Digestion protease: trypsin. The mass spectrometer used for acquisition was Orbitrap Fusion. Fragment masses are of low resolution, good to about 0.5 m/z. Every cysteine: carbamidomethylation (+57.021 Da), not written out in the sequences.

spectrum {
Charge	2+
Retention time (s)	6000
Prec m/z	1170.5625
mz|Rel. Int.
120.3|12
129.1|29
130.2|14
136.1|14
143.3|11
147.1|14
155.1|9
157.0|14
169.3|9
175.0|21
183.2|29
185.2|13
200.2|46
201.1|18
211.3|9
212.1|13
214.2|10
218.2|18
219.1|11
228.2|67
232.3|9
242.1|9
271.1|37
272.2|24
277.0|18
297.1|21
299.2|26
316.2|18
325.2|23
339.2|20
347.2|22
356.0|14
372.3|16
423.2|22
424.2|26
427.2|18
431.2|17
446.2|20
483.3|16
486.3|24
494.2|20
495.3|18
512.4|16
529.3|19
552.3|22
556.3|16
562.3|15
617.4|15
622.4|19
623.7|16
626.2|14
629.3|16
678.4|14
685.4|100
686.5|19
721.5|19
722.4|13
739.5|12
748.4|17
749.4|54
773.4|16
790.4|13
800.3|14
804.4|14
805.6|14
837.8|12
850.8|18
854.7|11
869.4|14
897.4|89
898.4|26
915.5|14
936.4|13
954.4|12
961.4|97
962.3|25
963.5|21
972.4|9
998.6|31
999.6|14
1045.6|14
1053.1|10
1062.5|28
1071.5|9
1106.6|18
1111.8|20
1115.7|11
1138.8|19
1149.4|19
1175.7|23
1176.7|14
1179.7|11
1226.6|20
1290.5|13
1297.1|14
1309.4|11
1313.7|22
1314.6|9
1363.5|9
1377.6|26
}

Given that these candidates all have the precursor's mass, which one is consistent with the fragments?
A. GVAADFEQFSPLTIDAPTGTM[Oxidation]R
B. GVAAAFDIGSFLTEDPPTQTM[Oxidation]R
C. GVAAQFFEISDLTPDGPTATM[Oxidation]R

Select C (GVAAQFFEISDLTPDGPTATM[Oxidation]R). Counting the matched b and y ions gives 9 for A, 9 for B and 16 for C.

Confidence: 99%
Labelled peaks: a2 at 129.1; b2 at 157.0; y1 at 175.0; a3 at 200.2; b3 at 228.2; a4 at 271.1; b4 at 299.2; y3 at 423.2; b5 at 427.2; y4 at 494.2; b6-H2O at 556.3; b7 at 721.5; y7 at 749.4; y9 at 961.4; y9 13C at 962.3; y10 at 1062.5; y11 at 1175.7; y11 13C at 1176.7; y13 at 1377.6